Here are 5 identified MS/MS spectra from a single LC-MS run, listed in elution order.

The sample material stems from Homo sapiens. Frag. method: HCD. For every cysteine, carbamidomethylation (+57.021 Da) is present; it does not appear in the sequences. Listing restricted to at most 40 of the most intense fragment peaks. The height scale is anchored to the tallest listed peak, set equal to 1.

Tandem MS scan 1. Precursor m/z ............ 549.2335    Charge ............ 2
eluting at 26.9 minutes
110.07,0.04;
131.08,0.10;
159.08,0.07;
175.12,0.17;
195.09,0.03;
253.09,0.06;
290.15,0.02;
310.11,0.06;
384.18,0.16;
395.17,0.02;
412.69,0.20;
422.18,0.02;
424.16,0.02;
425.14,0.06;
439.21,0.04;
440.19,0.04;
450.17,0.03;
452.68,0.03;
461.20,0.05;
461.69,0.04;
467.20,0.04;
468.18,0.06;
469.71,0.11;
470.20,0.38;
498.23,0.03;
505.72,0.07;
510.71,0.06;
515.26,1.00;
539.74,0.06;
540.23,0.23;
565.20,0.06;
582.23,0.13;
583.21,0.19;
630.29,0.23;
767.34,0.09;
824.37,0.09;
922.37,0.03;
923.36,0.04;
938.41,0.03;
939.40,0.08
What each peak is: 175.12 -> y1 +R | 290.15 -> y2 +D | 515.26 -> y4 +PQ | 630.29 -> y5 +D | 767.34 -> y6 +H | 384.18 -> y6++ | 824.37 -> y7 +G | 412.69 -> y7++ | 939.40 -> y8 +N[Deamidated] | 470.20 -> y8++ | 505.72 -> y9++ +A | 159.08 -> b2 +SA | 468.18 -> b5 +N[Deamidated]GH | 583.21 -> b6 +D | 923.36 -> b9 +PQD | 498.23 -> y4-NH3 | 922.37 -> y8-NH3 | 461.20 -> y8-H2O++ | 450.17 -> b5-H2O | 565.20 -> b6-H2O | 131.08 -> a2 | 440.19 -> a5 | 540.23 -> precursor-H2O++ | 195.09 -> internal GH | 253.09 -> internal HD | 310.11 -> internal N[Deamidated]GH | 425.14 -> internal N[Deamidated]GHD | 110.07 -> imm(H)
Putative peptide: SAN[Deamidated]GHDPQDR (0.99)
Chemical formula: C42H64N16O19
Monoisotopic mass: 1096.4534 Da
Mass error: -0.8 ppm
Bonds covered: 8 of 9
Measured neutral mass: 1096.452 Da

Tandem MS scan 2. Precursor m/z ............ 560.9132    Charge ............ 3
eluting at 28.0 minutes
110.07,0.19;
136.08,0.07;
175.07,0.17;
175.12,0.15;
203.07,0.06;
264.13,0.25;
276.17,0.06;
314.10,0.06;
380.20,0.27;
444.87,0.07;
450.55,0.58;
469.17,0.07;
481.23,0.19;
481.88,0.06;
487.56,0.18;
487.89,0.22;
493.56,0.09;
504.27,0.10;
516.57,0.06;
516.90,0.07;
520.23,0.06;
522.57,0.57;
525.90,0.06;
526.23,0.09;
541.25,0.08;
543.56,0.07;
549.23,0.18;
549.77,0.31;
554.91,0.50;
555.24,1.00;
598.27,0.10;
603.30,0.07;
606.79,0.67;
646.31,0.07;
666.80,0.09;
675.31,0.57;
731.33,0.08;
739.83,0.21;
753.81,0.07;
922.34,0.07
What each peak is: 175.12 -> y1 +R | 603.30 -> y4 +NWQ | 380.20 -> y5++ +R | 481.23 -> y7++ +SD | 549.77 -> y8++ +H | 606.79 -> y9++ +N | 675.31 -> y10++ +H | 450.55 -> y10+++ | 739.83 -> y11++ +E | 493.56 -> y11+++ | 522.57 -> y12+++ +S | 203.07 -> b2 +DS | 469.17 -> b4 +EH | 922.34 -> b8 | 753.81 -> b12++ | 541.25 -> y8-NH3++ | 598.27 -> y9-NH3++ | 666.80 -> y10-NH3++ | 731.33 -> y11-NH3++ | 314.10 -> b3-H2O | 175.07 -> a2 | 554.91 -> precursor-H2O+++ | 555.24 -> precursor-NH3+++ | 110.07 -> imm(H)
Putative peptide: DSEHNHSDRNWQR (0.99)
Chemical formula: C67H97N27O25
Monoisotopic mass: 1679.7149 Da
Mass error: +1.7 ppm
Bonds covered: 9 of 12
Measured neutral mass: 1679.718 Da

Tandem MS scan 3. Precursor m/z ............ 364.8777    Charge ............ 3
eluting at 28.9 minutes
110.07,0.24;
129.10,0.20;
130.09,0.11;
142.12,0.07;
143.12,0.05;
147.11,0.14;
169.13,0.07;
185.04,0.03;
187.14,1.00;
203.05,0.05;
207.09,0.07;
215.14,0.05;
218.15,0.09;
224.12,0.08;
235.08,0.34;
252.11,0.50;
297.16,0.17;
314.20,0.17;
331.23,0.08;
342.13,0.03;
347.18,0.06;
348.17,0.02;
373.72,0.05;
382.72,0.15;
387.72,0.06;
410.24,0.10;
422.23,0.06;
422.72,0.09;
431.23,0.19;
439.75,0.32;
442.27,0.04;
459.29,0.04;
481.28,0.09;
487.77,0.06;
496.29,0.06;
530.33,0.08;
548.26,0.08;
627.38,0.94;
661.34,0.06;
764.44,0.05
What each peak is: 147.11 -> y1 +K | 218.15 -> y2 +A | 331.23 -> y3 +L | 459.29 -> y4 +Q | 530.33 -> y5 +A | 627.38 -> y6 +P | 314.20 -> y6++ | 764.44 -> y7 +H | 382.72 -> y7++ | 439.75 -> y8++ +N | 496.29 -> y9++ +I | 215.14 -> b2 +TI | 129.10 -> y1-H2O | 130.09 -> y1-NH3 | 442.27 -> y4-NH3 | 431.23 -> y8-NH3++ | 487.77 -> y9-NH3++ | 187.14 -> a2 | 224.12 -> internal NH-CO | 252.11 -> internal NH | 297.16 -> internal PAQ | 410.24 -> internal PAQL | 481.28 -> internal PAQLA | 110.07 -> imm(H)
Putative peptide: TINHPAQLAK (0.99)
Chemical formula: C48H81N15O14
Monoisotopic mass: 1091.6087 Da
Mass error: +2.3 ppm
Bonds covered: 9 of 9
Measured neutral mass: 1091.611 Da

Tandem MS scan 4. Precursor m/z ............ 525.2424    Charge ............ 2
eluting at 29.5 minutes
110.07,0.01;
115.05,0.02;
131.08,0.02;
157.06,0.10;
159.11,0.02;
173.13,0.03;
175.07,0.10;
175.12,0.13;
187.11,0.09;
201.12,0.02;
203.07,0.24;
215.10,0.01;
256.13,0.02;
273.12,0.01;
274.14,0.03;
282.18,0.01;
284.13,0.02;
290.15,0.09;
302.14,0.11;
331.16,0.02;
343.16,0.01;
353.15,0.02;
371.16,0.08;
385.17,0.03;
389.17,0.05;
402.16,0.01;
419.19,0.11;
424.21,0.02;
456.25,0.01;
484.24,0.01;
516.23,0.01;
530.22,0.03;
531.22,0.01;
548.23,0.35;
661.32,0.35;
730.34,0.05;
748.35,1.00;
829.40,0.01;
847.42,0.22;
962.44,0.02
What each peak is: 175.12 -> y1 +R | 290.15 -> y2 +D | 419.19 -> y3 +E | 548.23 -> y4 +E | 661.32 -> y5 +L | 331.16 -> y5++ | 748.35 -> y6 +S | 847.42 -> y7 +V | 424.21 -> y7++ | 962.44 -> y8 +D | 203.07 -> b2 +SD | 302.14 -> b3 +V | 389.17 -> b4 +S | 273.12 -> y2-NH3 | 402.16 -> y3-NH3 | 530.22 -> y4-H2O | 730.34 -> y6-H2O | 829.40 -> y7-H2O | 284.13 -> b3-H2O | 371.16 -> b4-H2O | 484.24 -> b5-H2O | 175.07 -> a2 | 274.14 -> a3 | 516.23 -> precursor-H2O++ | 159.11 -> internal VS-CO | 173.13 -> internal SL-CO | 187.11 -> internal VS | 201.12 -> internal SL | 215.10 -> internal DV
Putative peptide: SDVSLEEDR (0.99)
Chemical formula: C41H68N12O20
Monoisotopic mass: 1048.4673 Da
Mass error: +2.8 ppm
Bonds covered: 8 of 8
Measured neutral mass: 1048.470 Da

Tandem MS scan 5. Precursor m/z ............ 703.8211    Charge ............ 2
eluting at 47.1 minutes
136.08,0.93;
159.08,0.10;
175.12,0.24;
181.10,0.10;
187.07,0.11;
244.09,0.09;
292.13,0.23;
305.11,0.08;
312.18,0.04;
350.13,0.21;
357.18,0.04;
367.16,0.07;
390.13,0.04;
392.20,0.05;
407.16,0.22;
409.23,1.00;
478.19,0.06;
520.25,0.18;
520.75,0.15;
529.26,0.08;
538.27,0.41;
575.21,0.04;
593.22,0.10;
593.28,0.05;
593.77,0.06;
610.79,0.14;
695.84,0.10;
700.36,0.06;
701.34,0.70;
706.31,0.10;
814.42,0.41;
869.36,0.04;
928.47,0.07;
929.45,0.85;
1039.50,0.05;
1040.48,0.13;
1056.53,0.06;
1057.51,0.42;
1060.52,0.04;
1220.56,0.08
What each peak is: 175.12 -> y1 +R | 312.18 -> y2 +H | 409.23 -> y3 +P | 538.27 -> y4 +Q[Deamidated] | 701.34 -> y5 +Y | 814.42 -> y6 +L | 929.45 -> y7 +D | 1057.51 -> y8 +Q | 529.26 -> y8++ | 610.79 -> y9++ +Y | 187.07 -> b2 +DA | 350.13 -> b3 +Y | 478.19 -> b4 +Q | 593.22 -> b5 +D | 706.31 -> b6 +L | 392.20 -> y3-NH3 | 1039.50 -> y8-H2O | 1040.48 -> y8-NH3 | 520.25 -> y8-H2O++ | 520.75 -> y8-NH3++ | 575.21 -> b5-H2O | 159.08 -> a2 | 244.09 -> internal QD | 292.13 -> internal YQ | 357.18 -> internal QDL | 407.16 -> internal YQD | 136.08 -> imm(Y)
Putative peptide: DAYQDLYQ[Deamidated]PHR (0.99)
Chemical formula: C62H87N17O21
Monoisotopic mass: 1405.6262 Da
Mass error: +1.0 ppm
Bonds covered: 9 of 10
Measured neutral mass: 1405.628 Da